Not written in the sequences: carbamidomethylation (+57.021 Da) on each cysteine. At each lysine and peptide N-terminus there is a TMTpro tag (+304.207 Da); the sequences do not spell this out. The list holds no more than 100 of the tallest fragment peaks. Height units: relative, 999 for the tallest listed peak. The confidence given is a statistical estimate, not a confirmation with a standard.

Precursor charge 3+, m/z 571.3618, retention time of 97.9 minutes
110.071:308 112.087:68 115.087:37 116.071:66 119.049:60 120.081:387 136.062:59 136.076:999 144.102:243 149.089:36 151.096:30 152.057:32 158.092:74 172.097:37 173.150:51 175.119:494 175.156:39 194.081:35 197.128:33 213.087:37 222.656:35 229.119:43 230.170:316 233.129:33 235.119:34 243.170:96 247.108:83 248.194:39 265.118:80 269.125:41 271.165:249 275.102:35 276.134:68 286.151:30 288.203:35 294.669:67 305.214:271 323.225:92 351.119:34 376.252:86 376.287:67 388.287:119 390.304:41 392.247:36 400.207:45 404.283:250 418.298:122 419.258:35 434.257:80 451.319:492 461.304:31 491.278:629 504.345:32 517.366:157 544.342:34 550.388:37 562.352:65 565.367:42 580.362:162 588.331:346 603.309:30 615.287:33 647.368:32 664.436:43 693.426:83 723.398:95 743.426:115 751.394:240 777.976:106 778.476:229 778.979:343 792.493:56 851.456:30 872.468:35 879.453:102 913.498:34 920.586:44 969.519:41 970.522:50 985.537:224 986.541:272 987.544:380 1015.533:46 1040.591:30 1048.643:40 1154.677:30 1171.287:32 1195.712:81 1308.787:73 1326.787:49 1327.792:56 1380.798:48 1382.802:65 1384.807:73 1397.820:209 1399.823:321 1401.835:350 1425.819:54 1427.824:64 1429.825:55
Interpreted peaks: y1 175.119, y5 920.586, y6 1048.643, y7 1195.712, y8 1308.787, b1 404.283, b2 517.366, b3 664.436, b4 792.493, y1-17 158.092, y2-18 286.151, a1 376.287, imm(R-17) 112.087, imm(F) 120.081, tag ion 305.214
Proposed peptides:
1. VIFQLKAER [0.99]
Modified residues: only the fixed ones; Elemental formula: C67[13C]14H136N16[15N]4O19; Calculated monoisotopic mass: 1711.0642 Da; Matched intensity: 18%; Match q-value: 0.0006; Precursor neutral mass: 1711.064 Da; Order not fixed by the main ion series: L5-E8

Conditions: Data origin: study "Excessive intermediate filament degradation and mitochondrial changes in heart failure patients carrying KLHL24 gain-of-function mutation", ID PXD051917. The sample was obtained from Homo sapiens. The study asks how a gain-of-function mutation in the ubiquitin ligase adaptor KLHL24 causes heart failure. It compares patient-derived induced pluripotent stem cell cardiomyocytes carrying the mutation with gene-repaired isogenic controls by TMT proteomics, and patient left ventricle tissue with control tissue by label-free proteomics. The digestion used trypsin. Which instrument and fragmentation? Orbitrap Exploris 480 and HCD.